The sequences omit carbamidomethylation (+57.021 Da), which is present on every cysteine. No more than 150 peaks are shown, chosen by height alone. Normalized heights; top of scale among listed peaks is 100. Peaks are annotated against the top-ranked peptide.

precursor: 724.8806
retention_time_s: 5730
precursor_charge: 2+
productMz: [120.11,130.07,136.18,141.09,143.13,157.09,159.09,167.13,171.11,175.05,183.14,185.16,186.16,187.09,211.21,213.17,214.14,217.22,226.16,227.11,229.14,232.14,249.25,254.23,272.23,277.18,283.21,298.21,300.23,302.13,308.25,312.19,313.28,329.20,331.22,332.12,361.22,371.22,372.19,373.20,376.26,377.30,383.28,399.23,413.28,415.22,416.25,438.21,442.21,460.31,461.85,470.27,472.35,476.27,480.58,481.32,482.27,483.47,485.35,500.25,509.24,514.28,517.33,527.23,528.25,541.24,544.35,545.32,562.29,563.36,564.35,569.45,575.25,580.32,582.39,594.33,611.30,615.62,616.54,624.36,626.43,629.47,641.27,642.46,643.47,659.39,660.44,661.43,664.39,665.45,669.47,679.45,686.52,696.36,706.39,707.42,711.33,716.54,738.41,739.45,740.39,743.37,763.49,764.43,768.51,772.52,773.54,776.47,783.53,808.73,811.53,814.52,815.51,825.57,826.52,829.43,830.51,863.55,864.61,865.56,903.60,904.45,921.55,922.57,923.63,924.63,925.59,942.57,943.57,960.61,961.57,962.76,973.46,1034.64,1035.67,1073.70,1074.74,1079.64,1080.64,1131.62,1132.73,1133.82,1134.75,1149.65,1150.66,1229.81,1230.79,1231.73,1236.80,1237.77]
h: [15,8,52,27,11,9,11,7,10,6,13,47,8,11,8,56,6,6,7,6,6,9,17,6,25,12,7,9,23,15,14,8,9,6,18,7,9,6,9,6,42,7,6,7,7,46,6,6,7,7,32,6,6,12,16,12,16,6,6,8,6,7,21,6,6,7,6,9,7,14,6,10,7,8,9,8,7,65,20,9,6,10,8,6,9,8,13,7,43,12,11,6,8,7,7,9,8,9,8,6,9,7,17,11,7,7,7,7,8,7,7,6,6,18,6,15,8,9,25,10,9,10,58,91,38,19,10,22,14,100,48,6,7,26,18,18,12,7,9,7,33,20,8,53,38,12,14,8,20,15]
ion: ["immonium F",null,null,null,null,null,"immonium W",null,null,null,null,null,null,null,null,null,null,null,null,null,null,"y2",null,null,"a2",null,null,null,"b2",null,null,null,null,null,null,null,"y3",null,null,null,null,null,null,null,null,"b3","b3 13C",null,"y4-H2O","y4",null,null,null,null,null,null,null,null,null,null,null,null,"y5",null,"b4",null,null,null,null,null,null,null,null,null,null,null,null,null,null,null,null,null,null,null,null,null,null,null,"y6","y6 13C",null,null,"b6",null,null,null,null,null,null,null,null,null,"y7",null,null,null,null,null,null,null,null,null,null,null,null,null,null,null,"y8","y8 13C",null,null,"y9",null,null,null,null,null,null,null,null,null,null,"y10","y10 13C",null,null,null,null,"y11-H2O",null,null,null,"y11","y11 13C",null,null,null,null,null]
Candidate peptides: {"LWDLGTVFGVEGR": "99%"}
PTMs: none | Precursor mass error: +0.5 ppm | Backbone bonds with an ion: 10 of 12 | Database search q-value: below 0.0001 | Organism: Toxoplasma gondii | Observed mass: 1447.747 Da | Stretches of unproven order: L1-W2, G12-R13

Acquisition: This sample is of Toxoplasma gondii origin. The sample was digested using trypsin. Which instrument? Orbitrap Eclipse. The fragment scans are low resolution (about ±0.5 m/z).